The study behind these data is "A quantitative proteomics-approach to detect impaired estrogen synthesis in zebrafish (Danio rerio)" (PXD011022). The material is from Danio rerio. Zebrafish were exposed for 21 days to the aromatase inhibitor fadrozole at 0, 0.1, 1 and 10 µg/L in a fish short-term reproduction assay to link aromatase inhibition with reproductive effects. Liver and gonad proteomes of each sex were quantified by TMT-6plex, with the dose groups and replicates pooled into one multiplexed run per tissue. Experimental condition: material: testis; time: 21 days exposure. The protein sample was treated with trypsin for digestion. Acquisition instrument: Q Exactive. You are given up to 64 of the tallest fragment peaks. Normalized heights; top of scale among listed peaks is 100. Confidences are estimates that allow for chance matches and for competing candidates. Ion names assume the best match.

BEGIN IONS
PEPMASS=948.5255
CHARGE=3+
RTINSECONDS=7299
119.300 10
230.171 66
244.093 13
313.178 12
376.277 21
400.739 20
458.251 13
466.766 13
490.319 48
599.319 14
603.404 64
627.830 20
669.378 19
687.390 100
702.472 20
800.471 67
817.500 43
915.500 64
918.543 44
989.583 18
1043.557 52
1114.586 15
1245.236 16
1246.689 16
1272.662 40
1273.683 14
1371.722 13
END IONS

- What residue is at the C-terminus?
  The residue is lysine (K).

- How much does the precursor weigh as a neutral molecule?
  (m/z − 1.00728) × 3 = 2842.555 Da.

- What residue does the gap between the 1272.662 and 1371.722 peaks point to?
  The gap is 99.060, which matches valine (V), residue mass 99.068.

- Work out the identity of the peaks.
  b5 687.390, b6 800.471, intact tag 230.171, b7 915.500, y3 603.404, b8 1043.557, y2 490.319, y6 918.543, y5 817.500, b11 1272.662, y1 376.277, y4 702.472, y5-NH3^2 400.739, b5-H2O 669.378, y7 989.583, y9 1246.689, b9 1114.586, internal-DQ 244.093, b12 1371.722

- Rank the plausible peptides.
  1) [+229.1629]-EVGTAIDQATGVILEQATDVLNK[+229.1629], probability 0.99